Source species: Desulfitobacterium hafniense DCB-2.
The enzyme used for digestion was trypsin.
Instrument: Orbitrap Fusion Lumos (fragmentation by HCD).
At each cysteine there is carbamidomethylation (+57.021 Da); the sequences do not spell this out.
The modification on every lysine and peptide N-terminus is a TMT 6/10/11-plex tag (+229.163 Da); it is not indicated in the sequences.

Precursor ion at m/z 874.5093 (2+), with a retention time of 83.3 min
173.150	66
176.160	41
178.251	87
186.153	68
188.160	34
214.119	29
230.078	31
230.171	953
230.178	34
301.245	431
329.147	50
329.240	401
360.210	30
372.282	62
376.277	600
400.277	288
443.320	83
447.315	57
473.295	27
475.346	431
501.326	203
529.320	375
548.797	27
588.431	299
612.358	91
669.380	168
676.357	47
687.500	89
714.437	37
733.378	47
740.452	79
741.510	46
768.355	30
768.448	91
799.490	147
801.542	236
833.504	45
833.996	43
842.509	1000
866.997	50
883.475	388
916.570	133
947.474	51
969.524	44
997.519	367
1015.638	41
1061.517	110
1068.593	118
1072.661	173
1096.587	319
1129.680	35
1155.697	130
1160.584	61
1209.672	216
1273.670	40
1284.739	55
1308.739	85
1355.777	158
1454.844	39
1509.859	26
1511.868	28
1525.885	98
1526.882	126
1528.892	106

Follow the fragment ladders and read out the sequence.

Precursor neutral mass is 1747.004 Da (m/z 874.5093, charge state 2+).

y series, C-terminal residue first, counted from water plus a proton (19.018):
y1 376.277: +357.259 = K(+229.16)
y2 475.346: +99.069 = V
y3 588.431: +113.085 = L/I
y4 687.500: +99.069 = V
y5 801.542: +114.042 = N
y6 916.570: +115.028 = D
y7 1015.638: +99.068 = V
y8 1072.661: +57.023 = G
Beyond the last y ion, up to the whole peptide (MH+): 675.35 = a stretch that the mass alone does not identify

With a proton (1.007) as the starting point, the b ladder from the N-terminus reads:
b1 329.240: +328.233 = V with the terminal +229.16
b2 400.277: +71.037 = A
b3 529.320: +129.043 = E
b4 676.357: +147.037 = M(+15.99)
b5 733.378: +57.021 = G
b7 947.474: +214.096 = a gap (could be D + V, in either order)
b8 1061.517: +114.043 = N
b9 1160.584: +99.067 = V
b10 1273.670: +113.086 = L/I
From the final b ion to the full peptide (MH+, water subtracted): 456.33 = a gap (could be K(+229.16) + V, in either order)

The matching sequence is VAEM[+15.9949]GVDNVIVK, which has a calculated mass of 1746.996 Da. These steps cannot tell L from I.

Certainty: very strong
Interpreted peaks:
376.277,y1
475.346,y2
588.431,y3
687.500,y4
801.542,y5
916.570,y6
1015.638,y7
1072.661,y8
329.240,b1
400.277,b2
529.320,b3
676.357,b4
733.378,b5
947.474,b7
1061.517,b8
1160.584,b9
1273.670,b10
1155.697,y9-CH4SO
1284.739,y10-CH4SO
1355.777,y11-CH4SO
612.358,b4-CH4SO
669.380,b5-CH4SO
768.448,b6-CH4SO
883.475,b7-CH4SO
997.519,b8-CH4SO
1096.587,b9-CH4SO
1209.672,b10-CH4SO
1308.739,b11-CH4SO
301.245,a1
372.282,a2
501.326,a3
842.509,precursor-CH4SO^2
214.119,internal-NV
230.078,internal-DN
329.147,internal-VDN
230.171,whole tag